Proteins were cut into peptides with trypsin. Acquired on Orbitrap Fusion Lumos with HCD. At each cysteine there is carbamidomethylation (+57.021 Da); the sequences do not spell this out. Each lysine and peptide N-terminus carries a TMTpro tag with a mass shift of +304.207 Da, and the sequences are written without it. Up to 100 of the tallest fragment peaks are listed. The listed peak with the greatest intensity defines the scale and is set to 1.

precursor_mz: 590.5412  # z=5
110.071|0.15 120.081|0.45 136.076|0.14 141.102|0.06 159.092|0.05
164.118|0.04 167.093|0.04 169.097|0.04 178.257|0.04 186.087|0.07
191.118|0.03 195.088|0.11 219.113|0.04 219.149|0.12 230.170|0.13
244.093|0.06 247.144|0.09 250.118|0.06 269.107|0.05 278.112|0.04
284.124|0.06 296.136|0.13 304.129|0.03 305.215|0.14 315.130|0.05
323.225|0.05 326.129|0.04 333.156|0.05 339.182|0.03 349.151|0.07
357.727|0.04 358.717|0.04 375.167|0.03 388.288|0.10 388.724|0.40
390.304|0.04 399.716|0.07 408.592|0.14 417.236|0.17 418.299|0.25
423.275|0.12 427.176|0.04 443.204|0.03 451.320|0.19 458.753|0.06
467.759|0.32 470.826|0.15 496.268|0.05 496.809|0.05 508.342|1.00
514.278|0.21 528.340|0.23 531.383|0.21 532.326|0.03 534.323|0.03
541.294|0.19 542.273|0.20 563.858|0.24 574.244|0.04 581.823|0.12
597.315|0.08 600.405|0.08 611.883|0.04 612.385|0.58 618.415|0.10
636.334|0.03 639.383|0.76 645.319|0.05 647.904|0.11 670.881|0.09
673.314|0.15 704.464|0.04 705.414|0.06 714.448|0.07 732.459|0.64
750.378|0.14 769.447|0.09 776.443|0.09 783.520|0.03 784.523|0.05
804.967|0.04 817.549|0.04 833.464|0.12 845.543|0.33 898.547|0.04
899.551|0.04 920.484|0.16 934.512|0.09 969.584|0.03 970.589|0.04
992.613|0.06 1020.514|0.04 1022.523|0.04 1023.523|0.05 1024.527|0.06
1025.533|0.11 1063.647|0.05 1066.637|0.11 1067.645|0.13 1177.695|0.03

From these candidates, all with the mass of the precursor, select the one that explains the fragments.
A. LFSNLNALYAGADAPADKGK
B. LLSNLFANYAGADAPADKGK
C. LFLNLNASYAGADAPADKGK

Option B. Tally of matched b and y ions: 13 for A, 19 for B and 13 for C.

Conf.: 99%
Explained peaks: y_1 451.320 | y_2 508.342 | y_3²⁺ 470.826 | y_4²⁺ 528.340 | y_5²⁺ 563.858 | y_6²⁺ 612.385 | y_6³⁺ 408.592 | y_7²⁺ 647.904 | y_8²⁺ 705.414 | y_10²⁺ 769.447 | y_11²⁺ 804.967 | b_1 418.299 | b_2 531.383 | b_3 618.415 | b_4 732.459 | b_5 845.543 | b_6 992.613 | b_7 1063.647 | b_8 1177.695 | y_13-H2O²⁺ 934.512 | b_3-H2O 600.405 | b_4-H2O 714.448 | a_1 390.304 | a_4 704.464 | a_5 817.549 | int AP-CO 141.102 | int AP 169.097 | int AN 186.087 | int FA-CO 191.118 | int FA 219.113 | int GAD 244.093 | int NY-CO 250.118 | int NY 278.112 | int DAP 284.124 | int AGAD 315.130 | int FAN 333.156 | int ANY 349.151 | F immonium 120.081 | Y immonium 136.076 | whole tag 305.215